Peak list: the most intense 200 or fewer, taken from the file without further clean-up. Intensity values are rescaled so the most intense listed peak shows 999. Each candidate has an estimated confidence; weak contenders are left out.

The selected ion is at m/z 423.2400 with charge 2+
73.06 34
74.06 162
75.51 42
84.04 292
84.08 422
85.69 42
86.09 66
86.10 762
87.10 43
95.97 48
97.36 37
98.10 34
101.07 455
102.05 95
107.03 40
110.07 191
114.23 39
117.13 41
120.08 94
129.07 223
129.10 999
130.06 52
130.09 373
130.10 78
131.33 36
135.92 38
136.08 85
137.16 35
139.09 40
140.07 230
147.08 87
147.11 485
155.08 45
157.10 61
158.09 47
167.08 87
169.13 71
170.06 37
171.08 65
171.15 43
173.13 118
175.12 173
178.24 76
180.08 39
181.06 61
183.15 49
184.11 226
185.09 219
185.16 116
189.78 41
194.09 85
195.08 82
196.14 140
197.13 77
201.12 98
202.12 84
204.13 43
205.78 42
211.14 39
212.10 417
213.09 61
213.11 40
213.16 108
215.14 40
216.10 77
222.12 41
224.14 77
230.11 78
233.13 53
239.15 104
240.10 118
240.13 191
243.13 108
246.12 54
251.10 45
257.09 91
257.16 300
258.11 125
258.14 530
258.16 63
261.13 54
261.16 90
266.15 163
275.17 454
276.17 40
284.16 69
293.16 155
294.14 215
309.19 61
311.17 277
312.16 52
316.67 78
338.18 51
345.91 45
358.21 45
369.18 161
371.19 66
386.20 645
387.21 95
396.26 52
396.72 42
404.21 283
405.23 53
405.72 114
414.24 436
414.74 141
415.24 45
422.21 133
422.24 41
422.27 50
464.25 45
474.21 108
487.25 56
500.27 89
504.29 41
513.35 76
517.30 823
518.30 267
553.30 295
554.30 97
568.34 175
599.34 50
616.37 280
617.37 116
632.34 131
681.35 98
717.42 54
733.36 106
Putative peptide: QTVLEQK, 99%
Elemental formula: C36H64N10O13
Monoisotopic mass: 844.4654 Da
Backbone bonds with an ion: 6 of 6
Observed mass: 844.465 Da
Order not shown by the fragments: none
Identified fragments: 74.06 Imm-T, 84.04 Imm-E-H2O, 84.08 Imm-K-NH3, 86.10 Imm-L/I, 87.10 Imm-L/I iso1, 101.07 a_1, 102.05 Imm-E, 129.10 y_1-H2O, 130.09 y_1-NH3, 130.10 y_1-H2O iso1, 147.11 y_1, 173.13 internal TV-CO, 185.16 internal VL-CO, 201.12 internal TV, 202.12 a_2, 212.10 b_2-H2O, 213.09 b_2-NH3, 213.11 b_2-H2O iso1, 213.16 internal VL, 215.14 internal LE-CO, 230.11 b_2, 240.10 internal EQ-H2O, 243.13 internal LE, 257.16 y_2-H2O, 258.11 internal EQ, 258.14 y_2-NH3, 275.17 y_2, 311.17 b_3-H2O, 312.16 b_3-NH3, 371.19 internal LEQ, 386.20 y_3-H2O, 387.21 y_3-H2O iso1, 404.21 y_3, 414.24 prec-H2O++, 414.74 prec-H2O++ iso1, 415.24 prec-H2O++ iso2, 500.27 y_4-NH3, 517.30 y_4, 518.30 y_4 iso1, 553.30 b_5-H2O, 554.30 b_5-H2O iso1, 599.34 y_5-NH3, 616.37 y_5, 617.37 y_5 iso1, 681.35 b_6-H2O, 717.42 y_6

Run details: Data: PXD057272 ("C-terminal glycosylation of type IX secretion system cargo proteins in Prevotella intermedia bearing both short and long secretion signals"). Material from Prevotella intermedia ATCC 25611 = DSM 20706 was analysed. Protein digestion was performed with trypsin. Spectrometer: Orbitrap Fusion Lumos.